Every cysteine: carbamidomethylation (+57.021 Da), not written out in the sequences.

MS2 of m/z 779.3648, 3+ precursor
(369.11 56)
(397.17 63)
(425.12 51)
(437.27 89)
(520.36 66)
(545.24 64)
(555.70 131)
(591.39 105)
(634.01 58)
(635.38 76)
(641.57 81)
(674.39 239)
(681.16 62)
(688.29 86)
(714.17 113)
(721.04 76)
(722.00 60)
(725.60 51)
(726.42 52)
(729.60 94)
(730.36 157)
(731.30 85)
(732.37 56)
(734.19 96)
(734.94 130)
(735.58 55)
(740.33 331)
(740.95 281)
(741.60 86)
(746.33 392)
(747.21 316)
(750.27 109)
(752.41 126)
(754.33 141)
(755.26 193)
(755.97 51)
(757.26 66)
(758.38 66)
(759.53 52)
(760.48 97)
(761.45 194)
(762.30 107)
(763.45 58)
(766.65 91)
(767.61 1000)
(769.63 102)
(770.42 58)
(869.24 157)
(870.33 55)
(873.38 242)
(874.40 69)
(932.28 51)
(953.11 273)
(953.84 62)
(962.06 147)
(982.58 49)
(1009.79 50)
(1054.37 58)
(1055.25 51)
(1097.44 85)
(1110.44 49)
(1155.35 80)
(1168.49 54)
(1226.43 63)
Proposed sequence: QADVPAAVTDAAATT[Phospho]PAAEDAATK (medium, 80%); or QADVPAAVTDAAAT[Phospho]TPAAEDAATK (very low, 5%)
Fragment matches, taking the likeliest candidate:
(369.11 56) <?>
(397.17 63) <b4-NH3>
(425.12 51) <?>
(437.27 89) <y9²⁺>
(520.36 66) <?>
(545.24 64) <?>
(555.70 131) <b12²⁺>
(591.39 105) <b13²⁺>
(634.01 58) <?>
(635.38 76) <b7-H2O>
(641.57 81) <?>
(674.39 239) <?>
(681.16 62) <?>
(688.29 86) <y7-NH3>
(714.17 113) <?>
(721.04 76) <?>
(722.00 60) <?>
(725.60 51) <?>
(726.42 52) <?>
(729.60 94) <?>
(730.36 157) <?>
(731.30 85) <?>
(732.37 56) <?>
(734.19 96) <?>
(734.94 130) <?>
(735.58 55) <?>
(740.33 331) <?>
(740.95 281) <?>
(741.60 86) <?>
(746.33 392) <precursor-H3PO4³⁺>
(747.21 316) <?>
(750.27 109) <?>
(752.41 126) <b8>
(754.33 141) <?>
(755.26 193) <?>
(755.97 51) <?>
(757.26 66) <?>
(758.38 66) <?>
(759.53 52) <?>
(760.48 97) <?>
(761.45 194) <?>
(762.30 107) <?>
(763.45 58) <?>
(766.65 91) <?>
(767.61 1000) <b17-H3PO4²⁺>
(769.63 102) <?>
(770.42 58) <?>
(869.24 157) <?>
(870.33 55) <?>
(873.38 242) <y9>
(874.40 69) <y9 iso1>
(932.28 51) <?>
(953.11 273) <y20-H2O²⁺>
(953.84 62) <?>
(962.06 147) <y20²⁺>
(982.58 49) <?>
(1009.79 50) <?>
(1054.37 58) <y10>
(1055.25 51) <?>
(1097.44 85) <?>
(1110.44 49) <b12>
(1155.35 80) <y11>
(1168.49 54) <?>
(1226.43 63) <y12>

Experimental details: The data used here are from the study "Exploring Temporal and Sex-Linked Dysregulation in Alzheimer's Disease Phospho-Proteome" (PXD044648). In terms of species, the sample is from Mus musculus. Conditions of this sample: material: hippocampus; time: 9 months of age; extract: TiO2-enriched phosphopeptides. The digesting enzyme was trypsin. Instrument: LTQ Orbitrap Elite, CID. Fragment m/z values are accurate only to about 0.5.